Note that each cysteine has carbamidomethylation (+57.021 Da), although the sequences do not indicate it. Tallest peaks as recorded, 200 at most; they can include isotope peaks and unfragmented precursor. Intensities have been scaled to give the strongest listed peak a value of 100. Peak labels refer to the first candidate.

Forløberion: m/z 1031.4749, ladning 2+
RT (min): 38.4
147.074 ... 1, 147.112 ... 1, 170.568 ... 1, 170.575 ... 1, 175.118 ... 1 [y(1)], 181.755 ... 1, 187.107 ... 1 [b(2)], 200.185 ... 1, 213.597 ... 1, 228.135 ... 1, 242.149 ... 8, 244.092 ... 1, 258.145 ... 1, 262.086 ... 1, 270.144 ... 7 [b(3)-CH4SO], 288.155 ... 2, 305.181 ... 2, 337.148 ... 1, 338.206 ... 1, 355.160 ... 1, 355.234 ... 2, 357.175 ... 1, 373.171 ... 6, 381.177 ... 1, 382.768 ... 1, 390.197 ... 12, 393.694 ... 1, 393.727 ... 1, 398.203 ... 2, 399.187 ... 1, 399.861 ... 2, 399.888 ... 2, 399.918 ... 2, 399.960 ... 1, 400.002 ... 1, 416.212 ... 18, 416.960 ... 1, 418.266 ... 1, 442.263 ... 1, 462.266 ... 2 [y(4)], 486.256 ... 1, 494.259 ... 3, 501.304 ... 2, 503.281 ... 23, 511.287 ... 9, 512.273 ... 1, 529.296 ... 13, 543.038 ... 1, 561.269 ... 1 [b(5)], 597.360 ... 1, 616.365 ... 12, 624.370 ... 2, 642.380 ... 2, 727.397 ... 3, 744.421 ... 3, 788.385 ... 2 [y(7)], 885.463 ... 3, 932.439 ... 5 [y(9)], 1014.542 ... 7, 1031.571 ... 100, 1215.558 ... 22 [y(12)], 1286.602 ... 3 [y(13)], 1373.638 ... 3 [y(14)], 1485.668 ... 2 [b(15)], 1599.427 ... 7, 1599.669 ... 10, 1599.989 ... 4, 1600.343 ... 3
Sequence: SVM[+15.9949]NLQSAPAN[+0.9840]GSPNDLSSR
Assignment confidence: 95%
Molecular formula: C82H136N26O34S; Calculated monoisotopic mass: 2060.9433 Da; Mass error: -3.9 ppm; Share of listed intensity explained: 14%; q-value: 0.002; Protein: Putative glutaredoxin, grx (G4V9X6); Residues: 101-120; Species: Schistosoma mansoni; Order not shown by the fragments: S1-V2, M3-L5, P9-N11, G12-S13, P14-N15, L17-S19

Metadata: Sample origin: Schistosoma mansoni. Conditions of this sample: material: esophageal fragment of adult worm; time: adult, 45 days after mouse infection. Digestion: trypsin. Spectra were acquired on Q Exactive HF.